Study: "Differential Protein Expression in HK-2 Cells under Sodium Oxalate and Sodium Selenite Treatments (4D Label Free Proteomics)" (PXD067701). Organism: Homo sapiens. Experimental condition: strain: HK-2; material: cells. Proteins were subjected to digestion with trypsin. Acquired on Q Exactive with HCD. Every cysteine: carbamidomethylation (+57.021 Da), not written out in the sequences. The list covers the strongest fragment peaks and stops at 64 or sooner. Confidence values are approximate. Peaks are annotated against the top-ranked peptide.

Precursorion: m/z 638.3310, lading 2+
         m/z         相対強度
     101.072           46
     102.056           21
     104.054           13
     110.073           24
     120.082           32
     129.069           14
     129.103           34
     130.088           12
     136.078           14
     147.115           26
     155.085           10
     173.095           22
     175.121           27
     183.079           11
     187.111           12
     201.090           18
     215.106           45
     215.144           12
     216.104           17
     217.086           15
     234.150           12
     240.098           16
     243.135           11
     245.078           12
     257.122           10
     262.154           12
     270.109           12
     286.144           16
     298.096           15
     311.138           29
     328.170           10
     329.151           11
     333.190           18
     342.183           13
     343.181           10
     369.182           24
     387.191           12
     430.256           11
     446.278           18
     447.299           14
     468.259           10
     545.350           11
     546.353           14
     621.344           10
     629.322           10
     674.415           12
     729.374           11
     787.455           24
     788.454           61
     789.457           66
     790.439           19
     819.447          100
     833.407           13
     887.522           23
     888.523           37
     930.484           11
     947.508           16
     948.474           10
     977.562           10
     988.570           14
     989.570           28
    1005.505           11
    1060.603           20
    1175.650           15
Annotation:
Q immonium 101.072
a1 102.056
F immonium 120.082
a2 173.095
y1 175.121
b2-H2O 183.079
b2 201.090
b3-H2O 311.138
b3 329.151
y5 621.344
parent-H2O++ 629.322
y7 819.447
y8-NH3 930.484
y8 947.508
Best hit: EAQQPTFDALR 99%
Mods: none; Calculated monoisotopic mass: 1274.6255 Da; Precursor mass error: +17.2 ppm; Share of listed intensity explained: 29%; Bonds covered: 5 of 10; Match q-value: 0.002; Protein match: Plectin (PLEC, Q15149); Species: Homo sapiens; Measured neutral mass: 1274.647 Da; Peptide ends: one end was not made by the enzyme; Residues the ladder does not order: E1-A2, P5-T6, F7-L10